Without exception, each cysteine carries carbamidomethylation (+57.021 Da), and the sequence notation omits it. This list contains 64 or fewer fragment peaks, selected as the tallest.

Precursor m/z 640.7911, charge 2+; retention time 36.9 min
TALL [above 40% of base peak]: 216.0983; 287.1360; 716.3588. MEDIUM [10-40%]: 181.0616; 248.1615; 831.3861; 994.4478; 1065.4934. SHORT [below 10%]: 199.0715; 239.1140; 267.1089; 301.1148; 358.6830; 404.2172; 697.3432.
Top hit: SQAYDPSQEGAK
Confidence: fairly high
Elemental formula: C53H81N15O22; Calculated monoisotopic mass: 1279.5681 Da; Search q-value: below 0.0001; From protein: Tryptophan 2,3-dioxygenase (kynA, Q5LKH2); Observed mass: 1279.568 Da
Peak identities:
199.07 b2-NH3
216.10 b2
287.14 b3
358.68 y7^2
404.22 y4
716.36 y7
831.39 y8
994.45 y9
1065.49 y10

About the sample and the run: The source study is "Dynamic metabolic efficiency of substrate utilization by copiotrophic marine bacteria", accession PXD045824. The study's record names Alteromonas macleodii and Ruegeria pomeroyi DSS-3. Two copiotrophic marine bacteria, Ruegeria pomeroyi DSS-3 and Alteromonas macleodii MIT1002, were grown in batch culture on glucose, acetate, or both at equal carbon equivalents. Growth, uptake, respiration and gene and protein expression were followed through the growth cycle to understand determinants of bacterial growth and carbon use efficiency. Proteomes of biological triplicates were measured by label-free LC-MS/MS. The sample: strain: DSS-3; material: cells; medium: acetate. Cleavage enzyme: trypsin. Acquisition was done on Orbitrap Fusion.